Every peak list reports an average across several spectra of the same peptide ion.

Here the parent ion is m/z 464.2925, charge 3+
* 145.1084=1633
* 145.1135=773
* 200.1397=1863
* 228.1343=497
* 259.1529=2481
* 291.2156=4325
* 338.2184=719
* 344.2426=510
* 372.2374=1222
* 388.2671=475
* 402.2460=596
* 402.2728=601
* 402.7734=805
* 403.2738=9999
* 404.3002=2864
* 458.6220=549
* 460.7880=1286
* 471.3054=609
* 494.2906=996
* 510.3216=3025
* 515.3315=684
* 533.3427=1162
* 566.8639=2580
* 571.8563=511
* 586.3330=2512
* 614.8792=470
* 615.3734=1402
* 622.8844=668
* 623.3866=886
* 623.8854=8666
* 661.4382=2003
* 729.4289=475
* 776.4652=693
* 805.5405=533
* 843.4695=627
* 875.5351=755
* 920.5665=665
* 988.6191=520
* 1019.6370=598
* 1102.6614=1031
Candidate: (itraq4)-NIVDK(itraq4)EIK(itraq4)
How sure: 99%
Theoretical neutral mass: 1389.8557 Da
Explained intensity: 61%
Residues the ladder does not order: none
Ions assigned:
291.22 y1 +K(itraq4)
404.30 y2 +I
533.34 y3 +E
805.54 y4 +K(itraq4)
403.27 y4++
920.57 y5 +D
460.79 y5++
1019.64 y6 +V
510.32 y6++
566.86 y7++ +I
259.15 b1 +(itraq4)-N
372.24 b2 +I
471.31 b3 +V
586.33 b4 +D
494.29 b6++ +K(itraq4)E
515.33 y3-H2O
344.24 a2
458.62 parent-NH3+++
402.25 K(itraq4)E internal
145.11 whole tag

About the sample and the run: The sample was taken from Plasmodium falciparum. Fragmented using HCD.